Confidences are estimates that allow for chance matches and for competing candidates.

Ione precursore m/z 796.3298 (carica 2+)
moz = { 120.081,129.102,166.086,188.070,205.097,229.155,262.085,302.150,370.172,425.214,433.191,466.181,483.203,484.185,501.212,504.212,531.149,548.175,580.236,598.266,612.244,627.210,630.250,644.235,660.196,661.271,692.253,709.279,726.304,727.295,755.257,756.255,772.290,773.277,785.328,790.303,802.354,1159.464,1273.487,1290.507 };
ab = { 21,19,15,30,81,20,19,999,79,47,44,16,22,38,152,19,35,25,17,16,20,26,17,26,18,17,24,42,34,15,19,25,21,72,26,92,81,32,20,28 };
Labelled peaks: y1 +W (205.097), y2 +P (302.150), y3 +M (433.191), y7 (802.354), b5 (548.175), b7 +LE (790.303), b11 (1159.464), b12 +M (1290.507), y7-NH3 (785.328), b5-NH3 (531.149), b6-NH3 (644.235), b7-CH4SO (726.304), b7-H2O (772.290), b7-NH3 (773.277), b12-NH3 (1273.487), internal NM[+15.9949] (262.085), internal PSAN (370.172), internal PSANM (501.212), internal NM[+15.9949]LE (504.212), internal PSANMP (598.266)
Proposed peptides:
- NGDNM[+15.9949]LEPSANMPW | 0.90
Modifications: oxidation on M5
Molecular formula: C66H98N18O24S2
Intensity explained: 80%
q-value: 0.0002
Observed mass: 1590.645 Da
Order not fixed by the main ion series: N1-M5, L6-E7, P8-N11

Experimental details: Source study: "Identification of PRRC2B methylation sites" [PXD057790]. The sample derives from Homo sapiens. Digestion was done with chymotrypsin. Run on Q Exactive, fragmented with HCD.